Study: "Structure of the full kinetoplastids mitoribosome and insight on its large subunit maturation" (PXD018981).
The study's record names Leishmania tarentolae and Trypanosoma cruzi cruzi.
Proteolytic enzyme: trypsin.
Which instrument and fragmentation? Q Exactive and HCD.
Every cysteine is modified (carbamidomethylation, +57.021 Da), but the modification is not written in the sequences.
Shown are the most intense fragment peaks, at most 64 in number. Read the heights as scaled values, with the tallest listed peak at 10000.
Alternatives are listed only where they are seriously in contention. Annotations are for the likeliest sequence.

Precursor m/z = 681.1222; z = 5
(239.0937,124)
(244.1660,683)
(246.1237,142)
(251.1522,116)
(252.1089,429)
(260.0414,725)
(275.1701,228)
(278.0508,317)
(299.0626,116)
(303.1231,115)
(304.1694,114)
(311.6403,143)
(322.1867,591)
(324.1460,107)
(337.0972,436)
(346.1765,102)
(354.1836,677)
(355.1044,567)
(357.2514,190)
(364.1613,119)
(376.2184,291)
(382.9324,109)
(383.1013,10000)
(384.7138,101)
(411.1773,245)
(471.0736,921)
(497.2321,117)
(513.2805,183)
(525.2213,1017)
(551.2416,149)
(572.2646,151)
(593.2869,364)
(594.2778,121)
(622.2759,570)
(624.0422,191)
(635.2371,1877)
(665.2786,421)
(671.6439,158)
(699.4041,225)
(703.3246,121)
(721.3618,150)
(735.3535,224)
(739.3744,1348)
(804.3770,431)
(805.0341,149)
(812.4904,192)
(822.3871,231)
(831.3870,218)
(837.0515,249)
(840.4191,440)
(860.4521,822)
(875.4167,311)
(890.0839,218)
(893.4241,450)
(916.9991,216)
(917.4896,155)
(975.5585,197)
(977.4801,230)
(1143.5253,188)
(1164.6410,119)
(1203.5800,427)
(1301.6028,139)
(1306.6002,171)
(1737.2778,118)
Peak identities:
275.1701,y3 +GAK
376.2184,y4 +T
513.2805,y5 +H
739.3744,y7 +PE
840.4191,y8 +T
977.4801,y9 +H
1203.5800,y11 +PE
837.0515,y21+++
411.1773,b3 +SWH
525.2213,b4 +N
622.2759,b5 +P
311.6403,b5++
735.3535,b6 +L
822.3871,b7 +S
893.4241,b8 +A
721.3618,y7-H2O
593.2869,y11-H2O++
303.1231,b5-NH3++
804.3770,b7-H2O
875.4167,b8-H2O
831.3870,b14-H2O++
246.1237,a2
594.2778,a5
364.1613,internal PEH
Suggested sequence: SWHNPLSAPSMWEREVQYPEHTPEHTGAK
Confidence: probable, 90%
Next best: none
Calculated mass: 3400.5684 Da
Precursor error: +1.8 ppm
Explained intensity: 27%
Bond coverage: 13 of 28
Protein match: Uncharacterized protein (LtaPh_0301400, A0A640KCN9)
Organism: Leishmania tarentolae
Observed mass: 3400.575 Da
Order not fixed by the main ion series: S1-H3, P9-Y18, P19-E20, P23-E24, G27-K29